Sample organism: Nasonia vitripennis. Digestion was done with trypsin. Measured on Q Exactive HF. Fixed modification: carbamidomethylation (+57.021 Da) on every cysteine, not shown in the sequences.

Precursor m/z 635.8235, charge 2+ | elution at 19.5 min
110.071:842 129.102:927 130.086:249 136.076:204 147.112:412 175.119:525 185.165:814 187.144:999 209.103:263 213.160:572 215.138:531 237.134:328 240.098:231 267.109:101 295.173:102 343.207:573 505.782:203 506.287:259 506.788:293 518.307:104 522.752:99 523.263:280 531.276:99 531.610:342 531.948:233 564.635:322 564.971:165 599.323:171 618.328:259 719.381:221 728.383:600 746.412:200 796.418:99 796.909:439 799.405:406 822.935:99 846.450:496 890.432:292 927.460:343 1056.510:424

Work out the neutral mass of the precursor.
1269.632 Da [(m/z − 1.00728) × 2].

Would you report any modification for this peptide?
The answer is no.

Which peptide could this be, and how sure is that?
TLEQAEQQPAR (confidence 99%)

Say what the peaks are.
187.14: a2; 343.21: y3; 215.14: b2; 175.12: y1; 1056.51: y9; 799.41: y7; 927.46: y8; 599.32: y5

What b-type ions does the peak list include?
b2.

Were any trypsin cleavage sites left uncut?
None present.

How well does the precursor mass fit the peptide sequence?
The m/z should be 635.8229 in theory, so the error is +0.9 ppm.